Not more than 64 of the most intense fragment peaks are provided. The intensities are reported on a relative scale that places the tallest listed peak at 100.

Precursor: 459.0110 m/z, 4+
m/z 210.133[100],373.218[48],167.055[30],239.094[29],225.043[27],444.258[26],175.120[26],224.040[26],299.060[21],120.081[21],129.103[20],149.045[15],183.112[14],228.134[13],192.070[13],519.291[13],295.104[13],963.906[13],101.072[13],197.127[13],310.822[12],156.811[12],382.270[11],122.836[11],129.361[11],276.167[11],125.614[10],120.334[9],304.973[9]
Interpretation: INPESPNIQAIVIAPTR (probable)
Molecular formula: C81H137N23O25 | Calculated monoisotopic mass: 1832.0156 Da | Precursor error: -0.4 ppm | Intensity explained: 23% | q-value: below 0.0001 | Protein: DEAD-box ATP-dependent RNA helicase CshA (cshA, P96614) | Position in protein: 65-81 | Precursor neutral mass: 1832.015 Da | Residues the ladder does not order: I1-N2, P3-I13
Fragment assignments:
* 101.072 = immonium Q
* 175.120 = y1
* 228.134 = b2
* 276.167 = y2
* 373.218 = y3
* 444.258 = y4

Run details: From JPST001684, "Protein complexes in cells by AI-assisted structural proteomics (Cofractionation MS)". Sample origin: Bacillus subtilis subsp. subtilis str. 168. Protein cleavage by trypsin. MS/MS acquired on Q Exactive.